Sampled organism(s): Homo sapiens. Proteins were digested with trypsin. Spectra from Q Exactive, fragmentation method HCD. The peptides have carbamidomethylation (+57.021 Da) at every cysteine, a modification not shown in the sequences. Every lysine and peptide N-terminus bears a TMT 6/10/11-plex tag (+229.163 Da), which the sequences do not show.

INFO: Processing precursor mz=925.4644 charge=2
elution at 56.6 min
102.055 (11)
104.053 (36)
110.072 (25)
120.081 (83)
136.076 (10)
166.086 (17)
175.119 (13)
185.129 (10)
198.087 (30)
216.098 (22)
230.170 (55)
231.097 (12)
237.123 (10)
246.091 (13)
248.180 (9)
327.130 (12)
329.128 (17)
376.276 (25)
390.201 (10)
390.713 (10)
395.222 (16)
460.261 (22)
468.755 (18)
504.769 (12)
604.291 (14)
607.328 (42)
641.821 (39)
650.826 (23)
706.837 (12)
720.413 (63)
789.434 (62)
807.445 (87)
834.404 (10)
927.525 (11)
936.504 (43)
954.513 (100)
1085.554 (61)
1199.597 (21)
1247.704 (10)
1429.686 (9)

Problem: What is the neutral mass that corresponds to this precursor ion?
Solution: In daltons, 1848.914, from (m/z − 1.00728) × 2.

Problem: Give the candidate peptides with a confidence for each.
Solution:
1) TEFLSFMNTELAAF - 99%

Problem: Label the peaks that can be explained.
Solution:
| m/z | ion |
|---|---|
| 102.055 | E immonium |
| 104.053 | M immonium |
| 120.081 | F immonium |
| 166.086 | y1 |
| 185.129 | int(LA) |
| 198.087 | int(NT-18) |
| 216.098 | int(NT) |
| 230.170 | whole tag |
| 231.097 | int(TE) |
| 237.123 | y2 |
| 246.091 | int(MN) |
| 390.201 | int(EFL) |
| 460.261 | b2 |
| 607.328 | b3 |
| 720.413 | b4 |
| 789.434 | b5-18 |
| 807.445 | b5 |
| 936.504 | b6-18 |
| 954.513 | b6 |
| 1085.554 | b7 |
| 1199.597 | b8 |
| 1429.686 | b10 |